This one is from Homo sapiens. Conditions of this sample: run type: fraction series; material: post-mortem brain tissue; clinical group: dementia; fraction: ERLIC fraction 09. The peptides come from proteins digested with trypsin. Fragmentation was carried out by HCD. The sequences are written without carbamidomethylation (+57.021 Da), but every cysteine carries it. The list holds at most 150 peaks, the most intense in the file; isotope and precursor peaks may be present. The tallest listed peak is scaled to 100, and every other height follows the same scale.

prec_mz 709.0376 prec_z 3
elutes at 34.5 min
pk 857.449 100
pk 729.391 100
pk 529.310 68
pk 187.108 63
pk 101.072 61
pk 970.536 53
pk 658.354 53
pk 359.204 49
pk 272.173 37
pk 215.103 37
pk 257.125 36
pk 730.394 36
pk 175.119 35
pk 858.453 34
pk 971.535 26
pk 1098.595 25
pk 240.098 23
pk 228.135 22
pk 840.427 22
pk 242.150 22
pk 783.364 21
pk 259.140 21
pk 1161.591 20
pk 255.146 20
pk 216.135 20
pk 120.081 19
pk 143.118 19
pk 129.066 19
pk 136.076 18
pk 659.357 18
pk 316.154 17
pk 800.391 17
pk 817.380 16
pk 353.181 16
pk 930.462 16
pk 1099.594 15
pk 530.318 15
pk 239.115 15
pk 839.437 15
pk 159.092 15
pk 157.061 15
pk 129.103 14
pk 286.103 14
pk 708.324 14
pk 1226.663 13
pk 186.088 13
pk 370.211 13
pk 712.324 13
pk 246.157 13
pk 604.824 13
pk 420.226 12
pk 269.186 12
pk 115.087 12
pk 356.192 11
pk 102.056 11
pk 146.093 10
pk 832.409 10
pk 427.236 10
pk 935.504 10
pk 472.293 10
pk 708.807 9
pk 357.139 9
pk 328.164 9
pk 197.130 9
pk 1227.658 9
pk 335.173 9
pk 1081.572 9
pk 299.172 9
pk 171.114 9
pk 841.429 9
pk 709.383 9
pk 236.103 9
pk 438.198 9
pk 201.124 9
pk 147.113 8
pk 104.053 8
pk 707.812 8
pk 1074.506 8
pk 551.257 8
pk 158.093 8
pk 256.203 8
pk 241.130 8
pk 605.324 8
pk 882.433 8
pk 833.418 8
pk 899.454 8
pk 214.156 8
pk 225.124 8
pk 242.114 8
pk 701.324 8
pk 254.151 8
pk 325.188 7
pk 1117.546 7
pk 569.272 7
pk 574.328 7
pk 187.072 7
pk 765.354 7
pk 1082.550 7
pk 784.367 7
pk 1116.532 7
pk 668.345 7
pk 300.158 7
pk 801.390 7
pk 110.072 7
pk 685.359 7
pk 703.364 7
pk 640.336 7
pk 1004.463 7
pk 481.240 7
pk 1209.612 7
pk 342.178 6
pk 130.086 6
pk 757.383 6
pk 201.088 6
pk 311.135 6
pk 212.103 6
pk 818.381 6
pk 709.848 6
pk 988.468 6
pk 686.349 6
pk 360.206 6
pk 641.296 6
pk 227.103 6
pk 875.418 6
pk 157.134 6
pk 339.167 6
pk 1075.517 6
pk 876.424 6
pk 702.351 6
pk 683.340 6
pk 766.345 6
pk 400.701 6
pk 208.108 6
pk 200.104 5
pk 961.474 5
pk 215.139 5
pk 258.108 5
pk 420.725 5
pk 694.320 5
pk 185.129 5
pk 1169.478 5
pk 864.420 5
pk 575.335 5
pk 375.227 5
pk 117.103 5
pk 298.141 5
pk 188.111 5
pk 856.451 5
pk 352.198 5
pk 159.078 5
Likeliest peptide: DVTR[+0.9840]GQAAVQQLQAEGLSPR
Confidence in the match: 0.75
Alternatives: DVTRGQ[+0.9840]AAVQQLQAEGLSPR (confidence 0.25)
These differ only in where the modification sits.
Organism: Homo sapiens
Peak annotations, taking the likeliest candidate: 101.07 (imm(Q)), 102.06 (imm(E)), 143.12 (int AV-CO), 158.09 (y1-NH3), 159.08 (int EG-CO), 171.11 (int AV), 175.12 (y1), 186.09 (int GQ), 187.07 (int EG), 187.11 (a2), 188.11 (a2 isotope), 200.10 (int QA), 201.09 (int AE), 201.12 (int VT), 214.16 (int QL-CO), 215.10 (b2), 228.14 (y4-NH3++), 240.10 (int AEG-H2O), 241.13 (int TR[+0.9840]-H2O), 242.15 (int QL), 255.15 (y2-NH3), 257.13 (int QQ), 258.11 (int AEG), 259.14 (int TR[+0.9840]), 272.17 (y2), 298.14 (b3-H2O), 299.17 (int AVQ), 300.16 (int EGL), 316.15 (b3), 328.16 (int GQAA), 342.18 (y3-NH3), 356.19 (y7-H2O++), 359.20 (y3), 360.21 (y3 isotope), 370.21 (int QQL), 400.70 (b8++), 420.23 (y8-H2O++), 420.73 (y8-H2O++ isotope), 472.29 (y4), 529.31 (y5), 530.32 (y5 isotope), 604.82 (y11-H2O++), 605.32 (y11-H2O++ isotope), 640.34 (y6-H2O), 641.30 (b6-NH3), 658.35 (y6), 659.36 (y6 isotope), 703.36 (precursor-NH3+++), 712.32 (b7-NH3), 729.39 (y7), 730.39 (y7 isotope), 783.36 (b8-NH3), 784.37 (b8-NH3 isotope), 800.39 (b8), 801.39 (b8 isotope), 839.44 (y8-H2O), 840.43 (y8-NH3), 841.43 (y8-NH3 isotope), 857.45 (y8), 858.45 (y8 isotope), 882.43 (b9-NH3), 899.45 (b9), 970.54 (y9), 971.54 (y9 isotope), 1081.57 (y10-NH3), 1098.60 (y10), 1099.59 (y10 isotope)